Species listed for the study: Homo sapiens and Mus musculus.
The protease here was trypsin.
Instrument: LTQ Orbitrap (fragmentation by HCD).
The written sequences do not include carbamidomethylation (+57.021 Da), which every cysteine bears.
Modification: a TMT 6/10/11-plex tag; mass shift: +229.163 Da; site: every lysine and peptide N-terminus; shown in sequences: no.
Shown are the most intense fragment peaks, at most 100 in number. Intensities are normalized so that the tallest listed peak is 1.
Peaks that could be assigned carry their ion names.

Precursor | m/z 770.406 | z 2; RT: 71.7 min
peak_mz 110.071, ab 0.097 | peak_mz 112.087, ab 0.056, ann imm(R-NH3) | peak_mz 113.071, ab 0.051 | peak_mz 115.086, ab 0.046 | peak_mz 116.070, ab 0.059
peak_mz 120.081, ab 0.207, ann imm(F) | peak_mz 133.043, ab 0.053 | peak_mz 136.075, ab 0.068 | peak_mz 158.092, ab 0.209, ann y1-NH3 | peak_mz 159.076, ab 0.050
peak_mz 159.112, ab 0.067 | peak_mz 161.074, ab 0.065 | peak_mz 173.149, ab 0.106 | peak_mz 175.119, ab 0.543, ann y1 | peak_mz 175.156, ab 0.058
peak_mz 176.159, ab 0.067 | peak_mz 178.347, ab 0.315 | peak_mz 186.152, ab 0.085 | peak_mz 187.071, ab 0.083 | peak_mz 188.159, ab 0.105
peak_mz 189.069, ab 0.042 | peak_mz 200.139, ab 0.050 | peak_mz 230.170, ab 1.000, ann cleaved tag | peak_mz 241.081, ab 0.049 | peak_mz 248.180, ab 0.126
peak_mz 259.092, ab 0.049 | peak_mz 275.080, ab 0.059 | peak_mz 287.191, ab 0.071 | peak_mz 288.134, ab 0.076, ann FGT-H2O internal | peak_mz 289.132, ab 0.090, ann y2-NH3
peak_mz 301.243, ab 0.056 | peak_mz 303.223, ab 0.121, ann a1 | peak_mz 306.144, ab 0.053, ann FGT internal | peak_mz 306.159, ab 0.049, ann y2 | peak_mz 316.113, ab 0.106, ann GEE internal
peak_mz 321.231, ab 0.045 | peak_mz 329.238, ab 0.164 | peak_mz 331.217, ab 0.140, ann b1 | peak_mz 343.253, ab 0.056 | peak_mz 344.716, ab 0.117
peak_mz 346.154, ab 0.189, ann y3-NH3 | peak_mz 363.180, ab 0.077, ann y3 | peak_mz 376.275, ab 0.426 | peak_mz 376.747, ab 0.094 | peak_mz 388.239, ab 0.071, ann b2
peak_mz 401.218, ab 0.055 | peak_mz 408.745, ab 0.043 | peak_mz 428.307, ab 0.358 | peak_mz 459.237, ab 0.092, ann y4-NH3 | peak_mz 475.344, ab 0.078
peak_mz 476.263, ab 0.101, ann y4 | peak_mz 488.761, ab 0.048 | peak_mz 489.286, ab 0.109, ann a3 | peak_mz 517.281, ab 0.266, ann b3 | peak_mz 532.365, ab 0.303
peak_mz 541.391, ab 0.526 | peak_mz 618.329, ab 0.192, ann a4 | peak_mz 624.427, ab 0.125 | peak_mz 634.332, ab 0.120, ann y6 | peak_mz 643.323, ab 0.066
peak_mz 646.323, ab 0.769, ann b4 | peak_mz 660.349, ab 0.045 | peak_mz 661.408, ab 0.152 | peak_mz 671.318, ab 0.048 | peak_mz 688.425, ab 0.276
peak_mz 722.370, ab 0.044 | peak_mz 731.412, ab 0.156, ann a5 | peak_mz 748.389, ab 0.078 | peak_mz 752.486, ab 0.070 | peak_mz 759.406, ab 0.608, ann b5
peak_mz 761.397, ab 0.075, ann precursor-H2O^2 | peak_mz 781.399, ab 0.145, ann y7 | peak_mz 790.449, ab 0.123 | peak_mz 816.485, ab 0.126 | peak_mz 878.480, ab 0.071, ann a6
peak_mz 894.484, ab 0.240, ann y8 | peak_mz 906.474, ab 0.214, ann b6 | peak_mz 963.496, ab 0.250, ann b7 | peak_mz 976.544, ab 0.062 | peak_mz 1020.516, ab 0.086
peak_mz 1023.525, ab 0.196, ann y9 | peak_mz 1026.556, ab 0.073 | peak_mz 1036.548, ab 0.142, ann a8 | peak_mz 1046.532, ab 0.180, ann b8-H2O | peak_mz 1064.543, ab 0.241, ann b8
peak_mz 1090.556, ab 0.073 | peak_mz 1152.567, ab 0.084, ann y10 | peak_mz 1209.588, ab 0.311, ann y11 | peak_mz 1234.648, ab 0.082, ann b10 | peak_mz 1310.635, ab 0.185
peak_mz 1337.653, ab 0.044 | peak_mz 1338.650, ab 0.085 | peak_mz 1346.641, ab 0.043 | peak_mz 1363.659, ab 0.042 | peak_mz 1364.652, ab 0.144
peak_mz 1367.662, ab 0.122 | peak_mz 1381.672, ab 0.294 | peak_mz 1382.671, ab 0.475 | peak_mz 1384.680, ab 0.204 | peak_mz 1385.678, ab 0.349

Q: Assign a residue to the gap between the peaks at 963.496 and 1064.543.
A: Delta = 101.047; match: threonine (T) (residue mass 101.048).

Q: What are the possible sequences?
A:
* TGEEIFGTIGMR, probability 0.99